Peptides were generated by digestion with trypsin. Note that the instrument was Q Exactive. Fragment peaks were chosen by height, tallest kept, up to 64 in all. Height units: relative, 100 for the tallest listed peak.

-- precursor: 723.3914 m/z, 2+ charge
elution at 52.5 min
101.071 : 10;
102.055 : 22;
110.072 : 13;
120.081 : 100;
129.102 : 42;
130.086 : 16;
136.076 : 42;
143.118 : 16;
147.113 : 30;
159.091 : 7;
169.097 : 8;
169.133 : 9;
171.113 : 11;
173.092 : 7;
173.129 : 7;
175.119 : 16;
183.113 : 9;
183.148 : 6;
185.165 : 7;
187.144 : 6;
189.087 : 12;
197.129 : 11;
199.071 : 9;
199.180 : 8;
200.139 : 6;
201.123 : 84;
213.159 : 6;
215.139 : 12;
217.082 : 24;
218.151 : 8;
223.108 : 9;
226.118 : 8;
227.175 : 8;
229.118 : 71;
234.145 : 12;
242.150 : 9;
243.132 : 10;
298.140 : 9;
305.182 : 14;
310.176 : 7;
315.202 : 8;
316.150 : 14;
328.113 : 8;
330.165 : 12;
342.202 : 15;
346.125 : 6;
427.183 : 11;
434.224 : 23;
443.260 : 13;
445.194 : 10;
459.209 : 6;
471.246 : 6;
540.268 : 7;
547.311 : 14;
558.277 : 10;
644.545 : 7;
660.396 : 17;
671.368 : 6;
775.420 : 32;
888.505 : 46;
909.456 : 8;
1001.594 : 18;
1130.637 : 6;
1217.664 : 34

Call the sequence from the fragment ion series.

The neutral mass is 1444.768 Da for the 2+ precursor at m/z 723.3914.

y ladder, read from the C-terminal end, beginning with water plus a proton (19.018):
y1 147.113: +128.095 = K
y2 234.145: +87.032 = S
y3 305.182: +71.037 = A
y4 434.224: +129.042 = E
y5 547.311: +113.087 = L/I
y6 660.396: +113.085 = L/I
y7 775.420: +115.024 = D
y8 888.505: +113.085 = L/I
y9 1001.594: +113.089 = L/I
y10 1130.637: +129.043 = E
y11 1217.664: +87.027 = S
Whole peptide (MH+) minus the last y ion: 228.11 = a gap that may be D + L/I, or E + V, or M + P (this step gives no order)

b ladder (N-terminus first), start = proton (1.007):
b2 229.118: +228.111 = a gap that may be D + L/I, or E + V, or M + P (this step gives no order)
b3 316.150: +87.032 = S
b4 445.194: +129.044 = E
b5 558.277: +113.083 = L/I
b6 671.368: +113.091 = L/I

Putting the steps together: {228.111}SELLDLLEASK. This is not a full sequence. L is written for L/I.

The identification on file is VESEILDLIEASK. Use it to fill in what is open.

- VE: calculated 228.111, observed 228.111
Calculated mass 1444.766 Da; observed 1444.768 Da.

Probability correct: 0.99
Explained peaks:
| m/z | ion |
|---|---|
| 147.113 | y1 |
| 234.145 | y2 |
| 305.182 | y3 |
| 434.224 | y4 |
| 547.311 | y5 |
| 660.396 | y6 |
| 775.420 | y7 |
| 888.505 | y8 |
| 1001.594 | y9 |
| 1130.637 | y10 |
| 1217.664 | y11 |
| 229.118 | b2 |
| 316.150 | b3 |
| 445.194 | b4 |
| 558.277 | b5 |
| 671.368 | b6 |
| 129.102 | y1-H2O |
| 130.086 | y1-NH3 |
| 298.140 | b3-H2O |
| 427.183 | b4-H2O |
| 540.268 | b5-H2O |
| 201.123 | a2 |
| 189.087 | int ES-CO |
| 199.071 | int ES-H2O |
| 199.180 | int IL-CO |
| 215.139 | int EI-CO |
| 217.082 | int ES |
| 227.175 | int IL |
| 243.132 | int EI |
| 328.113 | int ESE-H2O |
| 330.165 | int SEI |
| 342.202 | int ILD |
| 346.125 | int ESE |
| 459.209 | int ESEI |
| 471.246 | int EILD |
| 102.055 | imm(E) |